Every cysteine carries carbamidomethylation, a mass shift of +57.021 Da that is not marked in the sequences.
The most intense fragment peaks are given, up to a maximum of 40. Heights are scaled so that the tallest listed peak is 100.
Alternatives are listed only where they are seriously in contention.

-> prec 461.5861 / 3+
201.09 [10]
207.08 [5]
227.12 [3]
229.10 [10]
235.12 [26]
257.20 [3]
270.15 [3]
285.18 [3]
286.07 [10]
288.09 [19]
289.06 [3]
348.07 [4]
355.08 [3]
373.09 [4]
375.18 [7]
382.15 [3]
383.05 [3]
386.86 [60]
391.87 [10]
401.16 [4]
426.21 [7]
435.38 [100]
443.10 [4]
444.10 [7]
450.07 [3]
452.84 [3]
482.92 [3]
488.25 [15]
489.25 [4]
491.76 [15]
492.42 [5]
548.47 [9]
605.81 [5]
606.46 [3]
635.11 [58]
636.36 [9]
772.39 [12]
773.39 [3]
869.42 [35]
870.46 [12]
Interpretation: LDTIASFFSIGVI - very likely, 90%
Modified residues: none; Molecular formula: C66H103N13O19; Explained intensity: 39%; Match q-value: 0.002; Protein's organism: Bacillus subtilis; Measured neutral mass: 1381.736 Da
Fragment annotation: y3 288.09, y4 401.16, y5 488.25, y6 635.11, y8 869.42, b2 229.10, b4 443.10, b9(2+) 491.76, b10(2+) 548.47, y3-H2O 270.15, a2 201.09, y5 isotope 489.25, y8 isotope 870.46

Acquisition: Sample: Bacillus subtilis subsp. subtilis NCIB 3610 = ATCC 6051 = DSM 10. Sample conditions: strain: NCIB 3610; material: pellicle biofilm cells; time: 32 h. Digestion: trypsin. Fragmentation by HCD. Fragment m/z values are accurate only to about 0.5.